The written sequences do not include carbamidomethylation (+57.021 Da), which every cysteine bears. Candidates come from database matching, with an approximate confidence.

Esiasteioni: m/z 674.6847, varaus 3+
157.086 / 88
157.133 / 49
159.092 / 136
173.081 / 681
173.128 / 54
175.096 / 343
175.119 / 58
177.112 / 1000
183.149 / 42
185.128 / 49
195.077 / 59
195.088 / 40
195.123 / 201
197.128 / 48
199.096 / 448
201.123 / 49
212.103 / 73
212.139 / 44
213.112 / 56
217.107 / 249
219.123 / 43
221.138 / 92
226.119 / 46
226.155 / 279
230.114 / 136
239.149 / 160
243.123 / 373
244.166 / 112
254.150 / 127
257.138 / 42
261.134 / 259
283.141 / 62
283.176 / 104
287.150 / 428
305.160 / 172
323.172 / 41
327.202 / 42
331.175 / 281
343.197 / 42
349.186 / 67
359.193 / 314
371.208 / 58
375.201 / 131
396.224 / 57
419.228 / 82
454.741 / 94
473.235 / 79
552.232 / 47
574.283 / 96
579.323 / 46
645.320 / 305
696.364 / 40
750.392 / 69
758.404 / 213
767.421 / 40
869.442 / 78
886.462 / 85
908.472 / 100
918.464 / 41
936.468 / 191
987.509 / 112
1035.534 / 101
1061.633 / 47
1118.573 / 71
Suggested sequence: GTLIGHNGWVTQIATNPKD, probability 0.99
Modified residues: none; Monoisotopic mass: 2021.0330 Da; Intensity explained: 25%; Bonds covered: 10 of 18; Observed mass: 2021.032 Da; Cleavage: one end was not made by the enzyme; Stretches of unproven order: G1-H6, N7-G8, P17-D19
Assignments:
159.092,immonium W
244.166,a3
254.150,b3-H2O
343.197,internal TQI
359.193,y3
473.235,y4
574.283,y5
579.323,b6
645.320,y6
750.392,b8
758.404,y7
869.442,y8-NH3
886.462,y8
908.472,a9
918.464,b9-H2O
936.468,b9
987.509,y9
1035.534,b10
1118.573,b11-H2O

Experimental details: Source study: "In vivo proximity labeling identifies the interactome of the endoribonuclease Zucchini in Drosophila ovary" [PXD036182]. Sample from Drosophila melanogaster. Experimental condition: material: ovary; genotype: transgenic Zucchini-TurboID; treatment: bait: Zucchini-TurboID; extract: streptavidin-enriched biotinylated peptides. The proteins were cleaved with trypsin. Spectra were recorded on Orbitrap Eclipse using HCD fragmentation.